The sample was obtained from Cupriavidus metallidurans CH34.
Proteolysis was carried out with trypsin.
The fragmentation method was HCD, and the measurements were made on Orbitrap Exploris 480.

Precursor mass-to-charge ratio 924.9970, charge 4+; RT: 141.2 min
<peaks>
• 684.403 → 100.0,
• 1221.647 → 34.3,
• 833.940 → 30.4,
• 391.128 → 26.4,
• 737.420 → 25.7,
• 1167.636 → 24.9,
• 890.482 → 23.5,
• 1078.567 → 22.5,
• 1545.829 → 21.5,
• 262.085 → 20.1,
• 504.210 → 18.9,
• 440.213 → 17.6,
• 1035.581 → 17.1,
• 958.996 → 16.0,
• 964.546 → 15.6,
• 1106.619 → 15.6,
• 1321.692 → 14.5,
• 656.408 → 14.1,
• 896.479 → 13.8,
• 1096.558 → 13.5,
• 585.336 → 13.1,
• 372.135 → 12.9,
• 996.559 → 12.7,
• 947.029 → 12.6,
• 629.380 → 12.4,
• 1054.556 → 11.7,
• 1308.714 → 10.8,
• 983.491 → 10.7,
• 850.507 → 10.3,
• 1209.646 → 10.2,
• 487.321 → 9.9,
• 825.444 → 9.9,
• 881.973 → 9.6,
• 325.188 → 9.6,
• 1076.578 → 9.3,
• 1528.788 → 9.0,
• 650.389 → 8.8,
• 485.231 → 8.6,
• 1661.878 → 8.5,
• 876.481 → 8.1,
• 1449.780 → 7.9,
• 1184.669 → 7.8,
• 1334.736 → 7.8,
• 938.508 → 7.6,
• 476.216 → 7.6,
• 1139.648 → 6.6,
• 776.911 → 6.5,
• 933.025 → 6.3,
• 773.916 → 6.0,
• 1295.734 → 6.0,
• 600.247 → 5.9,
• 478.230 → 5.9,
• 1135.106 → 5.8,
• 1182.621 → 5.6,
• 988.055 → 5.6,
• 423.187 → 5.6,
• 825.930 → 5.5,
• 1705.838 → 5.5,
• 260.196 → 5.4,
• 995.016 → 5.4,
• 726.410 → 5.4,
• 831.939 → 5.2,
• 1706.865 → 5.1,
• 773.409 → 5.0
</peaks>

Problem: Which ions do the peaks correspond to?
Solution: 260.20 -> y2 | 325.19 -> int. PNI | 372.14 -> int. C[Carbamidomethyl]PN | 440.21 -> int. PNID | 478.23 -> int. NISY | 487.32 -> y4 | 585.34 -> b5 | 650.39 -> y5 | 656.41 -> a6 | 684.40 -> b6 | 737.42 -> y6 | 773.41 -> y14^2 | 773.92 -> y14^2 iso1 | 776.91 -> b15^2 | 833.94 -> b16^2 | 850.51 -> y7 | 881.97 -> b17-NH3^2 | 890.48 -> b17^2 | 896.48 -> b8 | 938.51 -> b18-NH3^2 | 947.03 -> b18^2 | 964.55 -> y8 | 988.06 -> b19-NH3^2 | 996.56 -> b19^2 | 1035.58 -> y9 | 1054.56 -> b10 | 1076.58 -> b20^2 | 1106.62 -> y10 | 1139.65 -> a11 | 1167.64 -> b11 | 1221.65 -> y11 | 1295.73 -> b12 | 1334.74 -> y12 | 1528.79 -> y14-NH3 | 1545.83 -> y14 | 1705.84 -> y15

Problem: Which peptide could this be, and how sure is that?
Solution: {"LRDSLVPDSALKGEANLLVC[Carbamidomethyl]PNIDAANISYNLLK": 0.99}
Likely interfering peptide: M[Oxidation]NEIIPAAPGTPDKPYFGIDIPLMR, 3+, precursor 924.81. Ions: 262.09 -> b2 | 391.13 -> b3 | 504.21 -> b4 | 629.38 -> y5 | 1321.69 -> y11 | 1661.88 -> y14